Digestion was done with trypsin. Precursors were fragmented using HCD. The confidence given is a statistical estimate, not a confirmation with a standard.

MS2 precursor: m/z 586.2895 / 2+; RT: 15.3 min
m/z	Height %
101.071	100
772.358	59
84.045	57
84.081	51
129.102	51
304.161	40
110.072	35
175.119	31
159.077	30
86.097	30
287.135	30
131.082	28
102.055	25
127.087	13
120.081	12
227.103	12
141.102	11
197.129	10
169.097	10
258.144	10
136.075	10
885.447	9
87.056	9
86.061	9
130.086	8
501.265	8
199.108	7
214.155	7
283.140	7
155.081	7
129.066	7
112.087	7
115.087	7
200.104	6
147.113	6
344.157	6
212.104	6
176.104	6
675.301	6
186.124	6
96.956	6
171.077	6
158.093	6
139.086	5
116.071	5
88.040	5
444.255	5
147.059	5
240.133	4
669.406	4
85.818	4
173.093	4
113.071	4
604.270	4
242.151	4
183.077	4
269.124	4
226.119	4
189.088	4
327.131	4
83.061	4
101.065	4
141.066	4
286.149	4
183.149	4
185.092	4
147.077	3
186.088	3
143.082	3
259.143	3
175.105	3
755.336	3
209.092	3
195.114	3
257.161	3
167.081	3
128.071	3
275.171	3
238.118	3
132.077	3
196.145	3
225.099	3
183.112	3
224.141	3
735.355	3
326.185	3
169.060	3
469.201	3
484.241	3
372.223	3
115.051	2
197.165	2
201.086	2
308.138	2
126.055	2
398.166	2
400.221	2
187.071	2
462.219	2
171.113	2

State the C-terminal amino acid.
R (arginine).

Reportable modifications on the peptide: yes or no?
None to report.

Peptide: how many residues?
It has 11 residues.

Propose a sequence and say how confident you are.
SAQLPANADER (confidence 99%)

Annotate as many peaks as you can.
84.045 → Imm-E-H2O
86.097 → Imm-L/I
87.056 → Imm-N
88.040 → Imm-D
101.071 → Imm-Q
102.055 → Imm-E
112.087 → Imm-R-NH3
131.082 → a2
141.066 → b2-H2O
158.093 → y1-NH3
159.077 → b2
175.119 → y1
259.143 → a3
269.124 → b3-H2O
283.140 → int PAN
286.149 → y2-H2O
287.135 → b3
304.161 → y2
372.223 → a4
400.221 → b4
469.201 → int PANAD
604.270 → y5
675.301 → y6
755.336 → y7-NH3
772.358 → y7
885.447 → y8

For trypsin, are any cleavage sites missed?
Zero.

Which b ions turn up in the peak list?
b2, b3 and b4.

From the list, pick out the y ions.
y1, y2, y5, y6, y7 and y8.